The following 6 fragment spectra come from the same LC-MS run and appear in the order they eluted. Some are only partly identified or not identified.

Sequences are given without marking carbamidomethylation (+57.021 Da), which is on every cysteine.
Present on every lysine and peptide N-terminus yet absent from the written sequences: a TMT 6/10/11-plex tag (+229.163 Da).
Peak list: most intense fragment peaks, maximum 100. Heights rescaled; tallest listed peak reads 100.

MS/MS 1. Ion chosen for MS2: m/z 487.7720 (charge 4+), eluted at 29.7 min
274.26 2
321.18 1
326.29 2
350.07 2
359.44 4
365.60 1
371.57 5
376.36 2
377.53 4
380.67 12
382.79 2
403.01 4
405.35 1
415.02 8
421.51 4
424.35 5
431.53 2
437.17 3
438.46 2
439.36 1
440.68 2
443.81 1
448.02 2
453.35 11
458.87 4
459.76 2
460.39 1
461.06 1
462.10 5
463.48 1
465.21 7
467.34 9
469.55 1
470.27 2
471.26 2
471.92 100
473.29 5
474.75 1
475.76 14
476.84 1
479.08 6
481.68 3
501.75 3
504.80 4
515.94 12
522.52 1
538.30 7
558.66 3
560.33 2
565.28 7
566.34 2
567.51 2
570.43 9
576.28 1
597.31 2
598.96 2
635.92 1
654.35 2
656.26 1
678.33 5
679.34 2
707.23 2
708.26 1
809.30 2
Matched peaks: y(3) = 437.17, y(4) = 565.28, y(5) = 678.33, y(6) = 809.30, b(4)^2 = 453.35, b(6)^2 = 570.43, b(6)^3 = 380.67, y(4) M+1 = 566.34, y(5) M+1 = 679.34
Ranking:
  M(+15.99)GNKPHMIQVYR | confident
Explained intensity: 16%; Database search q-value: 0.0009

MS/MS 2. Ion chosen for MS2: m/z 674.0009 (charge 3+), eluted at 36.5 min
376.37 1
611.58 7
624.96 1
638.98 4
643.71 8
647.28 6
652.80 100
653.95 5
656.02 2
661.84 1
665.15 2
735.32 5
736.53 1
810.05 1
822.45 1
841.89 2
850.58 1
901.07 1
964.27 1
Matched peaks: y(5) = 735.32, y(10)^2 = 638.98, b(3) = 647.28, b(9)^2 = 643.71
Ranking:
  M(+15.99)RNPAIQNDFSYYR | probable
Explained intensity: 15%; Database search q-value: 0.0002

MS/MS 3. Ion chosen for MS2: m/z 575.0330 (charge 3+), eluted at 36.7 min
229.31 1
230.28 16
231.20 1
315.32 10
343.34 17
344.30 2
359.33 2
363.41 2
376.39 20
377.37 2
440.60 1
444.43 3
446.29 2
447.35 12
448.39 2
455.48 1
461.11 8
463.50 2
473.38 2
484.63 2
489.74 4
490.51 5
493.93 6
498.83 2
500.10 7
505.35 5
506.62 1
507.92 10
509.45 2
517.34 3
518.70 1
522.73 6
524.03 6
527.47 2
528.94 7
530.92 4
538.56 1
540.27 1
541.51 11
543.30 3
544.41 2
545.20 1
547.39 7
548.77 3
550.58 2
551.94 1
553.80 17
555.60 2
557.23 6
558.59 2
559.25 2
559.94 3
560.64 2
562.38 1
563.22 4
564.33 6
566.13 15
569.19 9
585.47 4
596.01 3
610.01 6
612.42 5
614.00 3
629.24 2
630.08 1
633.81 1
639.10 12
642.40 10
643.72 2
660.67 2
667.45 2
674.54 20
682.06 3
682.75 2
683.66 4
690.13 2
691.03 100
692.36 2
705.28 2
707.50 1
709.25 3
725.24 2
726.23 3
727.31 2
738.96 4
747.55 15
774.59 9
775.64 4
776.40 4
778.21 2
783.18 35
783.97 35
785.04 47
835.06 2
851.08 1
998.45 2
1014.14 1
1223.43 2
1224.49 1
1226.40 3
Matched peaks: nothing assigned
Ranking: unidentified

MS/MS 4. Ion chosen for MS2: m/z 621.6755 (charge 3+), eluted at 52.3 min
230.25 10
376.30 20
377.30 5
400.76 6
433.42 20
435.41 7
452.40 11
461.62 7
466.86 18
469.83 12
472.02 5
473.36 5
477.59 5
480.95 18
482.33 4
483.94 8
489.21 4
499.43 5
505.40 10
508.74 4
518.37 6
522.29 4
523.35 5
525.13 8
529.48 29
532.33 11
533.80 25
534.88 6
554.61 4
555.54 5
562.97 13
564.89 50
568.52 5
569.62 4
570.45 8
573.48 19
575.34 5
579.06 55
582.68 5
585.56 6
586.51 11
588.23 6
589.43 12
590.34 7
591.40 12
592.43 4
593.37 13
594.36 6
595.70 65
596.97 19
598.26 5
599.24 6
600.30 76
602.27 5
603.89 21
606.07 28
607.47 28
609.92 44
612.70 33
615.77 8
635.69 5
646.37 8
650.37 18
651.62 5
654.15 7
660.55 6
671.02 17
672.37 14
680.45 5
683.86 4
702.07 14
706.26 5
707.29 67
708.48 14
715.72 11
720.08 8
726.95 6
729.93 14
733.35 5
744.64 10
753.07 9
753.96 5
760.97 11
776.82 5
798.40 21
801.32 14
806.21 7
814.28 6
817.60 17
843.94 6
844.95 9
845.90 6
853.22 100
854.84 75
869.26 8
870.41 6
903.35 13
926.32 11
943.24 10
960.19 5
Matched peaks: y(1) = 376.30, y(2) = 433.42, y(3) = 593.37, y(4) = 650.37, y(5) = 707.29, y(7) = 903.35, y(7)^2 = 452.40, y(8)^2 = 532.33, y(12)^2 = 760.97, b(2) = 499.43, b(6)^2 = 480.95, b(7)^2 = 529.48, b(8)^2 = 579.06, b(9)^2 = 607.47, b(12)^2 = 744.64, a(3) = 568.52, precursor-H2O^3 = 615.77, y(1) M+1 = 377.30, y(3) M+1 = 594.36, y(5) M+1 = 708.48
Ranking:
  LRPFGCPVGGCGK | confident
Explained intensity: 25%; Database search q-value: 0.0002

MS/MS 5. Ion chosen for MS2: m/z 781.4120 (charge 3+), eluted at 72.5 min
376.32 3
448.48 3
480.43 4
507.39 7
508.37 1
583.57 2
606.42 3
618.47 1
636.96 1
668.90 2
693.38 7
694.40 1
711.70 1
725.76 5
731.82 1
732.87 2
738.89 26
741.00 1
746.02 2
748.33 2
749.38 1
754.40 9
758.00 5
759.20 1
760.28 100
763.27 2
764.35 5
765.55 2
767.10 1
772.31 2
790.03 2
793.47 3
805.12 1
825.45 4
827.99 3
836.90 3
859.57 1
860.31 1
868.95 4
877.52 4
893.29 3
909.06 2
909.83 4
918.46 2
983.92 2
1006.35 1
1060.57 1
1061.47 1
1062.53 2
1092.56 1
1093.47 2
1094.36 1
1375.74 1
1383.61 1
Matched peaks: y(1) = 376.32, y(2) = 507.39, y(3) = 606.42, y(4) = 693.38, y(5) = 764.35, b(6)^2 = 480.43, b(9)^2 = 668.90, b(10)^2 = 725.76, b(11)^2 = 790.03, b(12)^2 = 825.45, b(13)^2 = 868.95, y(2) M+1 = 508.37, y(4) M+1 = 694.40, y(5) M+1 = 765.55
Ranking:
  TIRPM(+15.99)DM(+15.99)ETIEASVMK | confident
Explained intensity: 20%; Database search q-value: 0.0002

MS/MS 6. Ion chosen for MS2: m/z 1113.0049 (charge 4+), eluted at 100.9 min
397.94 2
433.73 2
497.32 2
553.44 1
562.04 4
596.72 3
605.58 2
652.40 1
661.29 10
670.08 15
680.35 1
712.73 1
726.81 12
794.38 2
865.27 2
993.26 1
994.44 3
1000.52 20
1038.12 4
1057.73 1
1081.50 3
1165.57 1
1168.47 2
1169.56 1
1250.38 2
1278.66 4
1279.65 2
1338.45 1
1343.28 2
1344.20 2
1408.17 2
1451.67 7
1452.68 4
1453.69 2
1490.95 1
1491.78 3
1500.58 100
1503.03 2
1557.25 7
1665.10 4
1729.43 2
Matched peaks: y(19)^2 = 1250.38, y(20)^2 = 1278.66, y(21)^2 = 1343.28, y(24)^3 = 1000.52, y(25)^3 = 1038.12, b(6) = 865.27, b(8)^2 = 562.04, b(9)^2 = 605.58, b(10)^2 = 670.08, b(11) = 1451.67, b(11)^2 = 726.81, b(27)-H2O^2 = 1665.10, b(10)-H2O^2 or b(10)-NH3^2 = 661.29, b(11) M+1 = 1452.68
Ranking:
  LHEANAQESEIPSEEGYCDFNSRPNENSYCYQLLR | probable
Explained intensity: 38%; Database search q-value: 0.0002

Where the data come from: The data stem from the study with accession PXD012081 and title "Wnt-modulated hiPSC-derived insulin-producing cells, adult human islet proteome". The origin of the sample is Homo sapiens. Recorded for this sample: run type: fraction series; material: hiPSC-derived pancreatic endocrine cells and adult pancreatic islets (mixed in TMT pool); extract: basic pH reversed-phase peptide fraction. The digest was prepared with trypsin. Measured on Orbitrap Fusion (CID). Low-resolution MS/MS; allow 0.5 m/z on fragment masses.